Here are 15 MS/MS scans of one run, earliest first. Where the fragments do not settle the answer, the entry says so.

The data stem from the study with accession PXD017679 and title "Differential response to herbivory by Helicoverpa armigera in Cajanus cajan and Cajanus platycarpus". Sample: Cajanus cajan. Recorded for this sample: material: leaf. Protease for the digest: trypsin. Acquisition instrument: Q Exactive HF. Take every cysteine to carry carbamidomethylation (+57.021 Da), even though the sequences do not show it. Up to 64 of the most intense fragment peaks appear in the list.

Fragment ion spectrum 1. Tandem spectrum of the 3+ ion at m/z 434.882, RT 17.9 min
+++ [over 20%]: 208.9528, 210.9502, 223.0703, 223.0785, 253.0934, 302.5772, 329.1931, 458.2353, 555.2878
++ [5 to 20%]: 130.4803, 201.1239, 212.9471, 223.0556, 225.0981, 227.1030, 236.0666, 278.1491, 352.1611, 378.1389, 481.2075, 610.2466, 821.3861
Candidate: none found
Several fragments fit a peptide of similar m/z: DHVEEHPEGPR [z=3] - b2+ at 253.09, y3+ at 329.19, b3+ at 352.16, y4+ at 458.24, b4+ at 481.21, y5+ at 555.29, b5+ at 610.25, y7+ at 821.39

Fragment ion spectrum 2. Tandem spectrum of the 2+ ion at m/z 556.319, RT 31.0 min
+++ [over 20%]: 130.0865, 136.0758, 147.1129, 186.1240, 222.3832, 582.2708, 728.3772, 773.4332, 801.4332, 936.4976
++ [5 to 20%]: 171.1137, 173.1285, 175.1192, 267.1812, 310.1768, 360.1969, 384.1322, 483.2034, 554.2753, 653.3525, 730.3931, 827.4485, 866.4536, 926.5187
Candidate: GKVVHMDVVK (95%)
Peak labels: y1+ at 147.11, y6+ at 728.38, y7+ at 827.45, y8+ at 926.52, b2+ at 186.12, b8+ at 866.45, y1-NH3+ at 130.09, b3-H2O+ at 267.18, int(HMD) at 384.13, int(VHMD) at 483.20

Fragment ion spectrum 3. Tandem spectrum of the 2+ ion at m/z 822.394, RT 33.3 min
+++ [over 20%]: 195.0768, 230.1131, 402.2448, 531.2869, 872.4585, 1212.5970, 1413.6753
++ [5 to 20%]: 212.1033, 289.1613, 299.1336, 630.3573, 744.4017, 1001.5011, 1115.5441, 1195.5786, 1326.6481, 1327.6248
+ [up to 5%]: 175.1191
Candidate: no peptide assigned

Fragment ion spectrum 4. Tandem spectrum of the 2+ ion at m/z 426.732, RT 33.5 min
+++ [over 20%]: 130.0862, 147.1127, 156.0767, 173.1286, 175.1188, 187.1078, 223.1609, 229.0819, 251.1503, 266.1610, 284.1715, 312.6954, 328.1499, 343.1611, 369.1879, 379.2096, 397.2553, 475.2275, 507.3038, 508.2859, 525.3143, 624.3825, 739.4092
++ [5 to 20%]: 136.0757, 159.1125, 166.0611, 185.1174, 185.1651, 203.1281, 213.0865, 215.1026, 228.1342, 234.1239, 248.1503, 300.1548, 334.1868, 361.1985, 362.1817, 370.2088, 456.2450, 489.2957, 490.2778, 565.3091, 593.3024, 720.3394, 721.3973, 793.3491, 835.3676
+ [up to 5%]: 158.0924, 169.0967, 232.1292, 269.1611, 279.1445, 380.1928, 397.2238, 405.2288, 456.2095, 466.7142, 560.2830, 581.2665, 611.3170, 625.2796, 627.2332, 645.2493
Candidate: no reliable match

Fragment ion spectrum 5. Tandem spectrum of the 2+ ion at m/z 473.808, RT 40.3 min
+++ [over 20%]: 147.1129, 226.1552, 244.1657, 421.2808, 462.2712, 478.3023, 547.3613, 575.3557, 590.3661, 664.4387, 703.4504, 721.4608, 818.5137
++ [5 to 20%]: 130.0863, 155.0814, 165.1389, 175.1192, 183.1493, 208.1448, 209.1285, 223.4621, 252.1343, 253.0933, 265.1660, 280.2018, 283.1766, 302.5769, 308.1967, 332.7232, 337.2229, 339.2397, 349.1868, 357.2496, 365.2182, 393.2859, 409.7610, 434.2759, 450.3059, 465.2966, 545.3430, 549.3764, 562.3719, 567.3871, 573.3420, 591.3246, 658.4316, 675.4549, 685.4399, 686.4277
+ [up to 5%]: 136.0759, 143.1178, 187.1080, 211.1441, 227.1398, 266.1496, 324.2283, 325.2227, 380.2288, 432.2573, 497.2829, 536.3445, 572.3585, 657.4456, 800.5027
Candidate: no confident match

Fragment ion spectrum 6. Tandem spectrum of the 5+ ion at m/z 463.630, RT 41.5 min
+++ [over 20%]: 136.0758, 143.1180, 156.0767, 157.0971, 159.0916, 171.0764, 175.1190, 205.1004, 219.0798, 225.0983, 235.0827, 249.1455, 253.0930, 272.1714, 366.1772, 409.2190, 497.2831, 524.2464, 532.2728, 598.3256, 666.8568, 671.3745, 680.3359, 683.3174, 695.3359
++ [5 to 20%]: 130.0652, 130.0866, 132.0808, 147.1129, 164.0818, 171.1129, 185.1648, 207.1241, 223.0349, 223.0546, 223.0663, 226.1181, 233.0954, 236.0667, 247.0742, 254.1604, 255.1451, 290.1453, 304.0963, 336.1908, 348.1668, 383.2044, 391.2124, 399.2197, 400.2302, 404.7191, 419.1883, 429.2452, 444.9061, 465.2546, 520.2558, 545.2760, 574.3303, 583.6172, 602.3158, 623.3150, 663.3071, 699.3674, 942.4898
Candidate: none found

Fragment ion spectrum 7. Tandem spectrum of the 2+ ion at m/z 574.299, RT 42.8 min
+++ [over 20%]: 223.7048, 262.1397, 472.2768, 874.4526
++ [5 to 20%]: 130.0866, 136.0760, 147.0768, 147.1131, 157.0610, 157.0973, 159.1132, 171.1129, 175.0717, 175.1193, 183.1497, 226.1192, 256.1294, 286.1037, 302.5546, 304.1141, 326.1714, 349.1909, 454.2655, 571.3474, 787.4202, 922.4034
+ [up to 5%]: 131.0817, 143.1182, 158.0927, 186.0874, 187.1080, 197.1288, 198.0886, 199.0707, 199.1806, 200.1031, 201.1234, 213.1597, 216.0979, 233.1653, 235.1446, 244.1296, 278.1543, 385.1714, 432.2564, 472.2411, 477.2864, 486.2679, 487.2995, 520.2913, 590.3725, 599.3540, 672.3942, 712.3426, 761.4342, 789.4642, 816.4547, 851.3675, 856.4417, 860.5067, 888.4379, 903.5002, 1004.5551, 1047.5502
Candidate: SSVSDTVPIDK (90%)
Peak labels: y1+ at 147.11, y2+ at 262.14, y4+ at 472.28, y5+ at 571.35, y6+ at 672.39, y7+ at 787.42, y8+ at 874.45, b2+ at 175.07, y1-NH3+ at 130.09, y2-H2O+ at 244.13, y4-H2O+ at 454.27, y8-H2O+ at 856.44, b2-H2O+ at 157.06, b3-H2O+ at 256.13, a2+ at 147.08, int(SV-CO) at 159.11, int(SV) at 187.11, int(VP) at 197.13, int(TV) at 201.12, int(SDT-H2O) at 286.10, int(SDT) at 304.11, int(PID) at 326.17

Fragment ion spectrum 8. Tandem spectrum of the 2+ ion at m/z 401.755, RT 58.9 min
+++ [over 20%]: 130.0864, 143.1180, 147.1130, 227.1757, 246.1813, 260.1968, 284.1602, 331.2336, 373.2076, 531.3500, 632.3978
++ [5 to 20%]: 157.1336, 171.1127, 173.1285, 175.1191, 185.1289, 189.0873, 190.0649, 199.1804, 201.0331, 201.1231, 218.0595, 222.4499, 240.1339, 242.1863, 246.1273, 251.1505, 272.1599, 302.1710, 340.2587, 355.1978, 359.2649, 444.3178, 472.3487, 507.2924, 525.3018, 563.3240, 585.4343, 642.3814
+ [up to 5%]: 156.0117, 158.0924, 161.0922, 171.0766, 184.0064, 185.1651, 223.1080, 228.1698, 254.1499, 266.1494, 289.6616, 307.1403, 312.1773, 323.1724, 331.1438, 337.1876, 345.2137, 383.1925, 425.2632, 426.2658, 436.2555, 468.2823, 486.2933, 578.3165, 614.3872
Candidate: GLTSLALK (95%)
Peak labels: y1+ at 147.11, y2+ at 260.20, y3+ at 331.23, y4+ at 444.32, y5+ at 531.35, y6+ at 632.40, b2+ at 171.11, b3+ at 272.16, y1-NH3+ at 130.09, y2-H2O+ at 242.19, y6-H2O+ at 614.39, b3-H2O+ at 254.15, b6-H2O+ at 525.30, a2+ at 143.12, int(LA-CO) at 157.13, int(TS-CO) at 161.09, int(TS-H2O) at 171.08, int(SL-CO) at 173.13, int(LA) at 185.13, int(TS) at 189.09, int(SL) at 201.12, int(LTS-H2O) at 284.16, int(LTS) at 302.17, int(TSLA) at 373.21

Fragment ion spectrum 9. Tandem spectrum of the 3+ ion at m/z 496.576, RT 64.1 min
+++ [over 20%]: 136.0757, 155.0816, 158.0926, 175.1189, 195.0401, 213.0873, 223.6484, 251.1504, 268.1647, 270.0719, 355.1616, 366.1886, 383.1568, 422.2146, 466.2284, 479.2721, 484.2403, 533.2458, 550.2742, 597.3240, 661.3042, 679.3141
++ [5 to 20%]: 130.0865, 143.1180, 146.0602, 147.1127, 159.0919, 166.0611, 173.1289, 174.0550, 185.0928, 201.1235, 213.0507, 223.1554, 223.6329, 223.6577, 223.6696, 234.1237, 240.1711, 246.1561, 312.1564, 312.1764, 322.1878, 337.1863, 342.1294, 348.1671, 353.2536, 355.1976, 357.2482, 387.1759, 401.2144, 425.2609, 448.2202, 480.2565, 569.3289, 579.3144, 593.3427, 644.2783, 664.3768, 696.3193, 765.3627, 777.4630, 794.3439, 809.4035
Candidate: none found

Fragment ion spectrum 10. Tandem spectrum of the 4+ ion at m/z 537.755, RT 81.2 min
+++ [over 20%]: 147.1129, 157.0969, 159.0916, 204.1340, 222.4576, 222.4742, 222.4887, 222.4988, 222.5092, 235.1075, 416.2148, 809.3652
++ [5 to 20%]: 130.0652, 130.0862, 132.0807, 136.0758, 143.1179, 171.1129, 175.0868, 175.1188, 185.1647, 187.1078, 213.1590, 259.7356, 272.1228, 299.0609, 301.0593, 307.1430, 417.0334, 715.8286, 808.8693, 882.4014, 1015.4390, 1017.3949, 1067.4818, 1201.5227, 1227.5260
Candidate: LGVDFWCFHDRDIAPDGK (90%)
Peak labels: y1+ at 147.11, y2+ at 204.13, y4+ at 416.21, y12++ at 715.83, y13++ at 808.87, y14++ at 882.40, b2+ at 171.11, y1-NH3+ at 130.09, y2-NH3+ at 187.11, a2+ at 143.12, int(GV) at 157.10, int(GVD) at 272.12, W immonium at 159.09

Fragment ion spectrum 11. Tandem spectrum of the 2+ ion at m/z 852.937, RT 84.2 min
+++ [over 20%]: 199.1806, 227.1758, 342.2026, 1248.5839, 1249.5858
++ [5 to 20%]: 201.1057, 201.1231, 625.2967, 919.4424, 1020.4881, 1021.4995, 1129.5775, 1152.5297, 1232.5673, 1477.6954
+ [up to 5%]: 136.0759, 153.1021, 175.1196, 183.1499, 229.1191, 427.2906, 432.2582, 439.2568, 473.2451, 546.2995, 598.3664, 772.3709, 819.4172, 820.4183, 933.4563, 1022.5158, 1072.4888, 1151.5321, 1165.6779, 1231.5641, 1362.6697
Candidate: no peptide assigned

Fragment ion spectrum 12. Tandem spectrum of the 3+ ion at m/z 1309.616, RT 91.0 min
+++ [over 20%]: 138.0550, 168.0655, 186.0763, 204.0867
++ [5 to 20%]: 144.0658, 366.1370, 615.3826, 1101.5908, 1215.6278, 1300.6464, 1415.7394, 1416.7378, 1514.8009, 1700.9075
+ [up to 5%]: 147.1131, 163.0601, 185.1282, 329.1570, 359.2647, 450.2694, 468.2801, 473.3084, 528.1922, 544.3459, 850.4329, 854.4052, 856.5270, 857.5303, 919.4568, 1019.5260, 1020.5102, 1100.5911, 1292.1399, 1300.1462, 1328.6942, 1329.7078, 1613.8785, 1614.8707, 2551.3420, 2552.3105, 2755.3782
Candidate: no peptide assigned

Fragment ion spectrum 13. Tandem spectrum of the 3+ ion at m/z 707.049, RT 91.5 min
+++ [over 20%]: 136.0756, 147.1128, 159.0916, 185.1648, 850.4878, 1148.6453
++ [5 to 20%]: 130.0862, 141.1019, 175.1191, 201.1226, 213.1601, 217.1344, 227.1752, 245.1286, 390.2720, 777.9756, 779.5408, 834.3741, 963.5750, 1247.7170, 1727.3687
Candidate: unknown

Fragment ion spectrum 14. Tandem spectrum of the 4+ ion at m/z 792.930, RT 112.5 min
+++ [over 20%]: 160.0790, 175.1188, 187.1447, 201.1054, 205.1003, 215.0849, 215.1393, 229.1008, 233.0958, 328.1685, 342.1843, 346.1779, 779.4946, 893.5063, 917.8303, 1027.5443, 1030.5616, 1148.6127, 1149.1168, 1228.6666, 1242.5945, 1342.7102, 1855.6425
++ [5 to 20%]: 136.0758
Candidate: no reliable match

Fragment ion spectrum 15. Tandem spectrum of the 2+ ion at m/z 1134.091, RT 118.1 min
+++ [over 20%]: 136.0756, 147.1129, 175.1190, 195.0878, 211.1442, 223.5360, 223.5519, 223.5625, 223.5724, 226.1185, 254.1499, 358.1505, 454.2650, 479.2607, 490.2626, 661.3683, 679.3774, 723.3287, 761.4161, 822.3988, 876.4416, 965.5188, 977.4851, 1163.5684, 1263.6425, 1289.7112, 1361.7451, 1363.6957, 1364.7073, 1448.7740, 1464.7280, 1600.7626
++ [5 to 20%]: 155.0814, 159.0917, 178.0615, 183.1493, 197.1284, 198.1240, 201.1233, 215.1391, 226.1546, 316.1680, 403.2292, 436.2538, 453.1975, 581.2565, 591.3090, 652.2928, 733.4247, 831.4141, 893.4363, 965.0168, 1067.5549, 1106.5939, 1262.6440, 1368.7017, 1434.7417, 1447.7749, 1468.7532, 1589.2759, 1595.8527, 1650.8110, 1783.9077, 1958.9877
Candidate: unidentified